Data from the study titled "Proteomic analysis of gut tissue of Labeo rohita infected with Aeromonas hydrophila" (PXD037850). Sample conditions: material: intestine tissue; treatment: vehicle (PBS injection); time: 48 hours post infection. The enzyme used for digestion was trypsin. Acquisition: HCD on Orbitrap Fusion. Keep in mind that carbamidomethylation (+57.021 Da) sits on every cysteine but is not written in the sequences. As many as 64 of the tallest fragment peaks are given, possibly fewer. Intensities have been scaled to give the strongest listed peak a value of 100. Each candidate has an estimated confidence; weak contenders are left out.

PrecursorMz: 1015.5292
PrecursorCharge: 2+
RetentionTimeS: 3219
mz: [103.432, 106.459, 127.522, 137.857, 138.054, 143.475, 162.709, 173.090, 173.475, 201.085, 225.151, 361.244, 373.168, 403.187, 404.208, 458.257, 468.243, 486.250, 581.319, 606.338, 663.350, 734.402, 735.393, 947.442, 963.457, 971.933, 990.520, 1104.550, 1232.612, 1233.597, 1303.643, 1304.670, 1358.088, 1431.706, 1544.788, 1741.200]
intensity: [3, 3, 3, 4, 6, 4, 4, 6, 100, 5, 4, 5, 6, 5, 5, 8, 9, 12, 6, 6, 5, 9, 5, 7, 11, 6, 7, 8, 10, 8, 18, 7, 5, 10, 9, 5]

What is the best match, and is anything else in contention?
TAAELLQAQNQQAGSSATLK (secure)

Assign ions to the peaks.
1303.643 [y(13)] | 486.250 [b(5)] | 1232.612 [y(12)] | 1431.706 [y(14)] | 734.402 [y(8)] | 468.243 [b(5)-H2O] | 1544.788 [y(15)] | 1104.550 [y(11)] | 458.257 [a(5)] | 990.520 [y(10)] | 581.319 [b(6)-H2O] | 373.168 [b(4)] | 606.338 [y(6)] | 173.090 [b(2)] | 663.350 [y(7)] | 361.244 [y(3)]

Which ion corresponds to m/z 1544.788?
Ion: y(15). m/z: 1544.788. Corresponds to the last 15 residues (LQAQNQQAGSSATLK), charge 1+.

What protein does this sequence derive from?
Septin (ROHU_032320, A0A498LGV3), residues 374 to 393; the same sequence is also encoded elsewhere (other genes: 1).